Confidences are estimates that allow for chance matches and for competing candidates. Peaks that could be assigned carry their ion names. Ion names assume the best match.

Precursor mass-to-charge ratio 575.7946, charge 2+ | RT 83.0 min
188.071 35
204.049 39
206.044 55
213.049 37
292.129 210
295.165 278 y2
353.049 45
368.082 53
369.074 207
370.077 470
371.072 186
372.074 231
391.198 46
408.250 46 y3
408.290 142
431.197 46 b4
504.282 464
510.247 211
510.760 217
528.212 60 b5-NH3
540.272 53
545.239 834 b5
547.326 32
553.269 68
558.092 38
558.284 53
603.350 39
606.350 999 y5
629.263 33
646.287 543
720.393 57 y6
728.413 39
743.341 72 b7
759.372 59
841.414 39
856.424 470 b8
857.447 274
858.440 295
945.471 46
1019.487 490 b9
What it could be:
* ALMDNPTLYL (secure)
Modified residues: none | Monoisotopic mass: 1149.5740 Da | Matched intensity: 44% | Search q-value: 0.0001 | Organism: Homo sapiens | Measured neutral mass: 1149.575 Da | Order not shown by the fragments: A1-D4, P6-T7
Likely interfering peptide: NEATMVLVSW, 2+, precursor 575.28. Ions: y2 292.129, y3 391.198, y4 504.282, y5 603.350, b6 646.287, b7 759.372, b8 858.440, b9 945.471

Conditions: The material is from Homo sapiens. Conditions of this sample: material: CD34-enriched hematopoietic progenitor cells from mobilized blood; clinical group: benign (no hematological malignancy); extract: HLA class I peptides (W6/32 immunoaffinity); method: nano-LC-MS/MS, Orbitrap Fusion Lumos, CID, positive. The experiment did not involve protease digestion of the sample. The fragmentation method was CID.